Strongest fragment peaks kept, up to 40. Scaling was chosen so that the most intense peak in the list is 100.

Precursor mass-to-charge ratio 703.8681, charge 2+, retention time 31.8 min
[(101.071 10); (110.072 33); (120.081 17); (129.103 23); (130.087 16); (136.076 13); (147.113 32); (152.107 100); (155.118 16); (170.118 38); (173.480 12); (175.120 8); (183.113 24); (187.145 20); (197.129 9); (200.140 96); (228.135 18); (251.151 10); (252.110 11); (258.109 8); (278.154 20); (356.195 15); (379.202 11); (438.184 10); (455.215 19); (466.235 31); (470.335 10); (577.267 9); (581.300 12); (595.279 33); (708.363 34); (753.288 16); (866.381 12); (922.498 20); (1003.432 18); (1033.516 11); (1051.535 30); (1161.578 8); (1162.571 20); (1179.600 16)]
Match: NLQEK(hib)LESTMK
Reliability: very likely, 90%
Close rivals: n/a
Modified residues: hydroxyisobutyrylation on K5
Chemical formula: C59H103N15O22S
Calculated mass: 1405.7123 Da
Precursor mass error: +6.7 ppm
Explained intensity: 55%
Bond coverage: 9 of 10
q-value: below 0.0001
Source protein: Inositol 1,4,5-trisphosphate-gated calcium channel ITPR1 (Itpr1, P11881)
Residues: 2696-2706
Organism: Mus musculus
Precursor neutral mass: 1405.722 Da
Stretches of unproven order: N1-L2
Explained peaks: y1 +K = 147.113, y2 +M = 278.154, y3 +T = 379.202, y4 +S = 466.235, y5 +E = 595.279, y6 +L = 708.363, y7 +K(hib) = 922.498, y8 +E = 1051.535, y9 +Q = 1179.600, b2 +NL = 228.135, b3 +Q = 356.195, y1-H2O = 129.103, y1-NH3 = 130.087, y5-H2O = 577.267, y8-H2O = 1033.516, y9-H2O = 1161.578, y9-NH3 = 1162.571, y9-H2O²⁺ = 581.300, a2 = 200.140, int QE = 258.109, Imm-Q = 101.071

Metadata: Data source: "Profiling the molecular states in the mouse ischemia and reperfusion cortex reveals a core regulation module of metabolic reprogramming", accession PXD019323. Sample organism: Mus musculus. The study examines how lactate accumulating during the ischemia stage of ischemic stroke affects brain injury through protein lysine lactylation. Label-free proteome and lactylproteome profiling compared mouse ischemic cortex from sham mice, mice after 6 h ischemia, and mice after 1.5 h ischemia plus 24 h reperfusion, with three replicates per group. Brain tissue lysed in 8 M urea, reduced, alkylated, trypsin digested; lactylpeptides enriched with pan anti-lactyllysine antibody beads; nanoLC (EASY-nLC 1000, 15 cm C18) on Q Exactive Plus, DDA top 12. Enzyme: trypsin. Tandem mass spectra were obtained on Q Exactive Plus by means of HCD fragmentation.